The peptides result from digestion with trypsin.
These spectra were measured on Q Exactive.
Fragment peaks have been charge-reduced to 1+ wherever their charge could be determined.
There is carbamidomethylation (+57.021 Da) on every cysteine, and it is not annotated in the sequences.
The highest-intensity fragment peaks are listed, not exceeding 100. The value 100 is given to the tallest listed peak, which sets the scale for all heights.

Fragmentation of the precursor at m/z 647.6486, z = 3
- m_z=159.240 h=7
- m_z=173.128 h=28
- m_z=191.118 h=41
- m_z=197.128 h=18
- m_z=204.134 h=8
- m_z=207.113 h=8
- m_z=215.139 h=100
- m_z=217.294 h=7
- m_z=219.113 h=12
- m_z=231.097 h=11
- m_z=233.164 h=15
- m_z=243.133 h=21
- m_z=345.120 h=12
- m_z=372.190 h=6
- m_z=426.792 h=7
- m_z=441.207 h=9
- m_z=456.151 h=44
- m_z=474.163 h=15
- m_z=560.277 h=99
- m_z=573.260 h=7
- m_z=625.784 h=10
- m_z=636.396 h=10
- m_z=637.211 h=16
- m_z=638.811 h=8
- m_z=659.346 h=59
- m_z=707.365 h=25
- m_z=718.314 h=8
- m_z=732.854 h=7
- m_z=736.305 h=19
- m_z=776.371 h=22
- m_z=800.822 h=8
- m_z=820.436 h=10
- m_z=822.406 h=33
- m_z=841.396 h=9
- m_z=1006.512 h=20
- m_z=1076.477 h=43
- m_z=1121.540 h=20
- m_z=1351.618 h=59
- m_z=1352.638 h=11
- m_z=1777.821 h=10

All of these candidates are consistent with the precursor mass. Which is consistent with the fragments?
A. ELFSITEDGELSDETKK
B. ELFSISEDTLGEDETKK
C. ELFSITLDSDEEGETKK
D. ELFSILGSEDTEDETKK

Answer: A, ELFSITEDGELSDETKK.

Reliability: confident
Annotated peaks:
* 707.365 = y6
* 820.436 = y7
* 1006.512 = y9
* 1121.540 = y10
* 625.784 = y11(2+)
* 1351.618 = y12
* 732.854 = y13(2+)
* 776.371 = y14(2+)
* 243.133 = b2
* 841.396 = y15-NH3(2+)
* 372.190 = b3-H2O
* 1777.821 = b16-NH3
* 215.139 = a2